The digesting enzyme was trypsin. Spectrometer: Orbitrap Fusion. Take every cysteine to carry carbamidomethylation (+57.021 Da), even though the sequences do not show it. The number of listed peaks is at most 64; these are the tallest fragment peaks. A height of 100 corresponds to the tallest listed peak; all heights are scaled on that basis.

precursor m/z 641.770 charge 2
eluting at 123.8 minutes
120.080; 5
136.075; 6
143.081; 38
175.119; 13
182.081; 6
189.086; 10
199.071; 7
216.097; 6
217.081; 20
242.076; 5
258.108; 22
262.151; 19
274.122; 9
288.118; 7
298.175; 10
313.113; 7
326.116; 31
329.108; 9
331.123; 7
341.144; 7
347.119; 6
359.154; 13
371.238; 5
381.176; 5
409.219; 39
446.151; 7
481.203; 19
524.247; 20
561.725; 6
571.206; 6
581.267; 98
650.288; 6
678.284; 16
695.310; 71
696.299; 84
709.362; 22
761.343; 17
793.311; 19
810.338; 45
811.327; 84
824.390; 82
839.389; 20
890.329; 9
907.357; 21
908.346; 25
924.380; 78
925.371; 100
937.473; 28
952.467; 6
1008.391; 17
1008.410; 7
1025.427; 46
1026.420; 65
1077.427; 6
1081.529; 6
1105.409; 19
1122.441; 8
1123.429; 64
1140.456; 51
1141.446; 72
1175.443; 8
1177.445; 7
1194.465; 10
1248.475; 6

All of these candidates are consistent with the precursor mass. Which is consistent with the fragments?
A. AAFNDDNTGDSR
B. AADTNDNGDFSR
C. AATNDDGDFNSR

B, which is AADTNDNGDFSR.

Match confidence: 99%
Fragment assignments: 120.080 (imm. F), 143.081 (b2), 175.119 (y1), 189.086 (internal DT-CO), 199.071 (internal DT-H2O), 216.097 (internal TN), 217.081 (internal DT), 258.108 (b3), 262.151 (y2), 288.118 (internal ADT), 313.113 (internal DTN-H2O), 331.123 (internal DTN), 341.144 (b4-H2O), 359.154 (b4), 409.219 (y3), 446.151 (internal DTND), 524.247 (y4), 561.725 (y10-H2O(2+)), 581.267 (y5), 678.284 (y6-NH3), 695.310 (y6), 793.311 (y7-NH3), 810.338 (y7), 907.357 (y8-NH3), 924.380 (y8), 1008.410 (y9-NH3), 1025.427 (y9), 1122.441 (y10-H2O), 1123.429 (y10-NH3), 1140.456 (y10), 1194.465 (y11-NH3)